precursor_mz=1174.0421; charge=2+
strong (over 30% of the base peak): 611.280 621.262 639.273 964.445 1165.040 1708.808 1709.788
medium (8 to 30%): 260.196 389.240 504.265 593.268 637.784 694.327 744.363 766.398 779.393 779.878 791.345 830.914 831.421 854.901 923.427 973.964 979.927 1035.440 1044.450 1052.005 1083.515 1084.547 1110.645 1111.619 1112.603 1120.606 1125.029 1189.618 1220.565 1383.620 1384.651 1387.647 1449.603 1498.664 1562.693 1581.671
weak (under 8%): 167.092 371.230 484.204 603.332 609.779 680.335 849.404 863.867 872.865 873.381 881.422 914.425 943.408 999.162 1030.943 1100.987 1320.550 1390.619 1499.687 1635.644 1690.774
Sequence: EN[Deamidated]GVTHPIDYHTTDYVDEIK (very strong)
Calculated monoisotopic mass: 2346.0652 Da | Error: +1.9 ppm | Share of listed intensity explained: 64% | Bond coverage: 15 of 19 | Protein match: Synaptic vesicle membrane protein VAT-1 homolog (VAT1, Q99536) | Taxon: Homo sapiens | Neutral mass: 2346.070 Da
Matched peaks: 1708.808 y14, 1165.040 precursor-H2O++, 639.273 b6, 621.262 b6-H2O, 964.445 b9, 611.280 a6, 1044.450 b18++, 1052.005 y18++, 979.927 b17++, 1383.620 y11, 766.398 y6, 1035.440 b18-H2O++, 1449.603 b13-NH3, 1083.515 y9, 791.345 b14++, 504.265 y4, 260.196 y2, 1220.565 y10, 1581.671 b14, 1498.664 y12, 923.427 y15++, 389.240 y3, 854.901 y14++, 973.964 y16++, 484.204 b5-H2O, 603.332 y5, 849.404 b8, 914.425 y15-H2O++, 1100.987 b19++, 1690.774 y14-H2O, 881.422 y7, 371.230 y3-H2O, 872.865 b15++, 863.867 b15-H2O++

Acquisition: The sample comes from Homo sapiens. The sample: run type: fraction series; strain: MHCC97H; material: cells; health: hepatocellular carcinoma; method: Q Exactive, data-dependent LC-MS/MS; fraction: fraction 20. Acquired with HCD fragmentation.